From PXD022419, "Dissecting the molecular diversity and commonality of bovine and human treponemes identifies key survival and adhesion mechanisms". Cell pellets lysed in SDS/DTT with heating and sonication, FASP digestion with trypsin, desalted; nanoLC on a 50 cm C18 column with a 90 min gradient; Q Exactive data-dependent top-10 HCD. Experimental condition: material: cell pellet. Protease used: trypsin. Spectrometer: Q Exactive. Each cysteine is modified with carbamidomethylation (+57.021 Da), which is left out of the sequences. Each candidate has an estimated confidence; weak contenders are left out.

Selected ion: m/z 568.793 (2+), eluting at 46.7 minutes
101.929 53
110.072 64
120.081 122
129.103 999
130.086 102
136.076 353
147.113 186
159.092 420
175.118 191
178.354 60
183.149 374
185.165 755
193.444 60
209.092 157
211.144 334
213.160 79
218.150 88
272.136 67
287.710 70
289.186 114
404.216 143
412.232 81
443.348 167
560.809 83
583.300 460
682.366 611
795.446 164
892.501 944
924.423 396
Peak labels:
147.113: y1 +K
218.150: y2 +A
289.186: y3 +A
404.216: y4 +D
924.423: y8
213.160: b2 +IV
129.103: y1-H2O
130.086: y1-NH3
185.165: a2
136.076: imm Y
159.092: imm W
Putative peptide: IVGNWYDAAK (45%); VLGNWYDAAK (45%)
Precursor neutral mass: 1135.571 Da